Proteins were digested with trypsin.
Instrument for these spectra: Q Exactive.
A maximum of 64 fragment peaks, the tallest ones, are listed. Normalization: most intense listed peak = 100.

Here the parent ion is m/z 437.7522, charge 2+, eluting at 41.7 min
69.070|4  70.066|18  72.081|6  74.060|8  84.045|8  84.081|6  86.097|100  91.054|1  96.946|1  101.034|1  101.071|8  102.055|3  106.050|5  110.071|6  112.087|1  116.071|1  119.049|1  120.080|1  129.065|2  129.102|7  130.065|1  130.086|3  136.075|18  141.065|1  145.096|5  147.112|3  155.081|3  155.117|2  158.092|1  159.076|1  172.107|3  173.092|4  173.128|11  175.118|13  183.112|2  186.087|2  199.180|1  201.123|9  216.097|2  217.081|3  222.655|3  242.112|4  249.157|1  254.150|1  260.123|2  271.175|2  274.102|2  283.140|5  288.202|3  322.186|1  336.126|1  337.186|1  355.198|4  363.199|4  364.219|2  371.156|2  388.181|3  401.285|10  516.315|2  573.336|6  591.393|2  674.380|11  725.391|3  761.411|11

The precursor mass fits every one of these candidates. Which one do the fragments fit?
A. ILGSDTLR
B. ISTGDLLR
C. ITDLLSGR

ISTGDLLR, candidate B. Totals of matched b and y ions: 3 for A, 8 for B and 2 for C.

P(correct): 0.99
Interpreted peaks: imm. T = 74.060, imm. L/I = 86.097, imm. R-NH3 = 112.087, int TG-H2O = 141.065, y1-NH3 = 158.092, int TG = 159.076, a2 = 173.128, y1 = 175.118, b2-H2O = 183.112, b2 = 201.123, y2-NH3 = 271.175, int TGD = 274.102, y2 = 288.202, y3 = 401.285, y4 = 516.315, y5 = 573.336, y6 = 674.380, y7 = 761.411